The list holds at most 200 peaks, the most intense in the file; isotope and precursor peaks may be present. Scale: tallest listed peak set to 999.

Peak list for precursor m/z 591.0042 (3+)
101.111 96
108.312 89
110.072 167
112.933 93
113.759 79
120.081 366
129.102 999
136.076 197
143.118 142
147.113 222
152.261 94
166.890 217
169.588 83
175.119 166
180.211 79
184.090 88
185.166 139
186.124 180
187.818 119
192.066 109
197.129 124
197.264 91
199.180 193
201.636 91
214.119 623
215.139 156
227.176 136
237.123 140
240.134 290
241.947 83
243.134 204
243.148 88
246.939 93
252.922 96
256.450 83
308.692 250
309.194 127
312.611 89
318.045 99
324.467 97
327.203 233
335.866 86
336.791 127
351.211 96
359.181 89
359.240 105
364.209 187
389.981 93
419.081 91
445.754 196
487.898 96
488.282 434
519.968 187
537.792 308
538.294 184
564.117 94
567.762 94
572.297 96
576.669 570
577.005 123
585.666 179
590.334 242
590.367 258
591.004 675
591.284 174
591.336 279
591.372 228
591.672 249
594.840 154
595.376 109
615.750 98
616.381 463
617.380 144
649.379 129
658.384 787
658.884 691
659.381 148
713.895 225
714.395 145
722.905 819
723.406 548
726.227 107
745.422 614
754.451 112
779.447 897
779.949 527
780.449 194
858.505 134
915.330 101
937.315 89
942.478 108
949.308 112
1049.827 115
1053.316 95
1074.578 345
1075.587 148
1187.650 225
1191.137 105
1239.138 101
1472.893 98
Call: (+43.01)-GILEKISEIEKEIAR
Certainty: confident, 99%
Modifications: carbamylation on the N-terminus; Formula: C77H135N21O26; From protein: Developmentally-regulated GTP-binding protein 2 (DRG2, P55039); Protein positions: 2-16; Order not shown by the fragments: G1-I2, K5-I6, S7-E8, I13-A14
Fragment assignments:
175.119	y1+
186.124	a2+
199.180	int IL-CO
214.119	b2+
215.139	int LE-CO
227.176	int IL
243.134	int LE
308.692	y5++
309.194	y5++ isotope
327.203	b3+
359.240	y3+
364.209	y6-H2O++
488.282	y4+
519.968	y13+++
537.792	y9++
538.294	y9++ isotope
591.004	prec+++
591.336	prec+++ isotope
591.672	prec+++ 2nd isotope
616.381	y5+
617.380	y5+ isotope
649.379	y11-H2O++
658.384	y11++
658.884	y11++ isotope
659.381	y11++ 2nd isotope
713.895	y12-H2O++
714.395	y12-H2O++ isotope
722.905	y12++
723.406	y12++ isotope
745.422	y6+
779.447	y13++
779.949	y13++ isotope
780.449	y13++ 2nd isotope
858.505	y7+
1074.578	y9+
1075.587	y9+ isotope

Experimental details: Organism: Homo sapiens. Proteins were subjected to digestion with trypsin. Frag. method: HCD.